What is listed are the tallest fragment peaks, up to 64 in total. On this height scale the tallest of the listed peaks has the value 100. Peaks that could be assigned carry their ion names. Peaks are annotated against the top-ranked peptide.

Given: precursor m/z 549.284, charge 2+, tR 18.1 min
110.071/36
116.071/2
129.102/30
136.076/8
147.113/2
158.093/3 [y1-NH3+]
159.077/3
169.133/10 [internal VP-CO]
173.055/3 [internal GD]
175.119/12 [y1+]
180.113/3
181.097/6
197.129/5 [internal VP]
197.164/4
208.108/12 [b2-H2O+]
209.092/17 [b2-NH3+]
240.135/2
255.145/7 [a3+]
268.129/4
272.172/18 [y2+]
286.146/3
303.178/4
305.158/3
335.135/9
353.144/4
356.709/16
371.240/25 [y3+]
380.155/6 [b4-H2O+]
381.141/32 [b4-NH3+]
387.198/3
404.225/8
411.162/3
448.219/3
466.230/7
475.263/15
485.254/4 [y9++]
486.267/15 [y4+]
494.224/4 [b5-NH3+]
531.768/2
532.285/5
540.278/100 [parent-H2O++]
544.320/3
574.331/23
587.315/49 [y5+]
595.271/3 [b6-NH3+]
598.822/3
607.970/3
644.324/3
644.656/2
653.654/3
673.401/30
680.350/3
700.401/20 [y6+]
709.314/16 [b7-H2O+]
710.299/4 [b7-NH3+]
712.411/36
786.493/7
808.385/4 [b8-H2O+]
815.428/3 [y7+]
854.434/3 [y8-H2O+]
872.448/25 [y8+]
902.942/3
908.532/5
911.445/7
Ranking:
1. QPGDITDVPR (prob. 99%)
PTMs: none; Elemental formula: C46H76N14O17; Calculated monoisotopic mass: 1096.5513 Da; Matched intensity: 56%; Source protein: TonB-dependent receptor plug (Celly_0671, F0RBA3); Position in protein: 942-951; Measured neutral mass: 1096.553 Da; Residues the ladder does not order: none

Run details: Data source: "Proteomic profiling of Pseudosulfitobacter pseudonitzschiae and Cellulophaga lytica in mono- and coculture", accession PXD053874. The study covers Cellulophaga lytica and Pseudosulfitobacter pseudonitzschiae. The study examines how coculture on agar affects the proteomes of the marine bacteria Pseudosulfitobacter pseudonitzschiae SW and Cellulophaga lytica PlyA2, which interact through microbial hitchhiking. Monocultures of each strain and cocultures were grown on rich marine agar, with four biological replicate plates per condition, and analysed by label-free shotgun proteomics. The protease used was trypsin. Instrument = Orbitrap Exploris 480; fragmentation = HCD.